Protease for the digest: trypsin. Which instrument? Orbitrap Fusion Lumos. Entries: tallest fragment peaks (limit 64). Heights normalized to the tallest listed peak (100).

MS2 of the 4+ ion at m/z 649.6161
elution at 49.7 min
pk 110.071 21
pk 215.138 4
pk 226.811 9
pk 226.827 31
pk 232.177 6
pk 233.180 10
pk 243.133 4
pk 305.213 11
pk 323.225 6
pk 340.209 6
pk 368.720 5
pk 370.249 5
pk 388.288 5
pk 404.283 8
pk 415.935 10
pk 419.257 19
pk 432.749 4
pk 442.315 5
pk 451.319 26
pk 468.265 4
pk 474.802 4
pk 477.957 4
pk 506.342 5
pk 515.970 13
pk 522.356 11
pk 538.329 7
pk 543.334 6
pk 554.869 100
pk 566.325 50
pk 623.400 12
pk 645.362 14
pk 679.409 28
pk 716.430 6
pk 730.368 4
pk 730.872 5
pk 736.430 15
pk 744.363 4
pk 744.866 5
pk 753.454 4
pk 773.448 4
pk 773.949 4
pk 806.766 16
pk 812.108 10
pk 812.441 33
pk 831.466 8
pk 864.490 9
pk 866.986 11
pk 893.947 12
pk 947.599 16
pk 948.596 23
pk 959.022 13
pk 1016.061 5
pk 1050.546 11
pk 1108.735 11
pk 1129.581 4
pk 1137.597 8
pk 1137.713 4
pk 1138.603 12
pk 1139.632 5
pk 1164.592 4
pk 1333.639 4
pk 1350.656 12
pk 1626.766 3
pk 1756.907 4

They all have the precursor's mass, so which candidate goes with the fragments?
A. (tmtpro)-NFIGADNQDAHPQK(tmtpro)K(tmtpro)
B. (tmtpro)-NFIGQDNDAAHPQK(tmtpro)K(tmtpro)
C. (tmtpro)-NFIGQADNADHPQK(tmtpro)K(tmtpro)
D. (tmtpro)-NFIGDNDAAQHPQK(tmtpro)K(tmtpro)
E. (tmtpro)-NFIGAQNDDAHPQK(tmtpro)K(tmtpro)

C

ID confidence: secure
Annotation:
- 110.071: Imm-H
- 305.213: whole tag
- 370.249: y4+++
- 415.935: y5+++
- 419.257: b1
- 442.315: y2++
- 451.319: y1
- 477.957: y7+++
- 506.342: y3++
- 515.970: y8+++
- 538.329: a2
- 554.869: y4++
- 566.325: b2
- 623.400: y5++
- 645.362: p-NH3++++
- 679.409: b3
- 716.430: y7++
- 736.430: b4
- 744.363: b11++
- 744.866: b11++ iso1
- 773.448: y8++
- 773.949: y8++ iso1
- 864.490: b5
- 959.022: y12++
- 1050.546: b7
- 1108.735: y4
- 1164.592: b8
- 1333.639: b10-NH3
- 1350.656: b10